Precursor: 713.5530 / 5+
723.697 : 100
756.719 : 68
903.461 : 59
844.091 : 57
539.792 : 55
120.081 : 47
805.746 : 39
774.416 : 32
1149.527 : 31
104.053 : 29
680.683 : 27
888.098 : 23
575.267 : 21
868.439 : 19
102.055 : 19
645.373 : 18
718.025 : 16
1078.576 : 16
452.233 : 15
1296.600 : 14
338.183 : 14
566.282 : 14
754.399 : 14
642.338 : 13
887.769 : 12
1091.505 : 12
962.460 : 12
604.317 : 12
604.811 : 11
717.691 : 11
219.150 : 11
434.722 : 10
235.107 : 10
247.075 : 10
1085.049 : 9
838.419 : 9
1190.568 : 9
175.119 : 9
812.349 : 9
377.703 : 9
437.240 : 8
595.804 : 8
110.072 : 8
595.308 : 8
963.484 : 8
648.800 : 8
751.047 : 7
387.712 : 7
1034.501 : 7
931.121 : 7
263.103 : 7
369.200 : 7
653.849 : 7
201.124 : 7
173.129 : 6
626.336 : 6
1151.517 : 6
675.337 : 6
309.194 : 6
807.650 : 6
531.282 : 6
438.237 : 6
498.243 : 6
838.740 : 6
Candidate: TVHPPLEEMDFVEDYARDLVEPLNGAKEGHR
Certainty: 0.99
Modified residues: none
Calculated monoisotopic mass: 3562.7151 Da
Precursor error: +3.8 ppm
Bonds covered: 20 of 30
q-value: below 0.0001
From protein: Methyl-coenzyme M reductase subunit gamma (mcrG, Q6LWZ6)
Fragment assignments: 175.119 -> y1 +R, 369.200 -> y3 +GH, 498.243 -> y4 +E, 626.336 -> y5 +K, 754.399 -> y7 +GA, 377.703 -> y7^2, 868.439 -> y8 +N, 434.722 -> y8^2, 1078.576 -> y10 +PL, 539.792 -> y10^2, 604.317 -> y11^2 +E, 653.849 -> y12^2 +V, 642.338 -> y17^3, 680.683 -> y18^3 +D, 1085.049 -> y19^2 +E, 723.697 -> y19^3, 756.719 -> y20^3 +V, 805.746 -> y21^3 +F, 844.091 -> y22^3 +D, 887.769 -> y23^3 +M, 201.124 -> b2 +TV, 338.183 -> b3 +H, 645.373 -> b6 +PPL, 774.416 -> b7 +E, 387.712 -> b7^2, 903.461 -> b8 +E, 452.233 -> b8^2, 1034.501 -> b9 +M, 1149.527 -> b10 +D, 575.267 -> b10^2, 1296.600 -> b11 +F, 648.800 -> b11^2, 531.282 -> y10-NH3^2, 595.308 -> y11-H2O^2, 595.804 -> y11-NH3^2, 173.129 -> a2, 235.107 -> internal YA, 247.075 -> internal MD, 263.103 -> internal DF, 437.240 -> internal PPLE, 566.282 -> internal PPLEE, 102.055 -> Imm-E, 104.053 -> Imm-M, 110.072 -> Imm-H, 120.081 -> Imm-F, 888.098 -> y23^3 M+1

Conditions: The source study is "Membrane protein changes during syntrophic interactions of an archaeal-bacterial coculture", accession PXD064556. Species in the dataset: Nitratidesulfovibrio vulgaris str. Hildenborough and Methanococcus maripaludis S2. Experimental condition: treatment: monoculture; material: whole cells; medium: CCMA medium, anaerobic, 37 °C; time: stationary phase. The proteins underwent trypsin digestion. Recorded with HCD fragmentation (instrument: Orbitrap Exploris 480).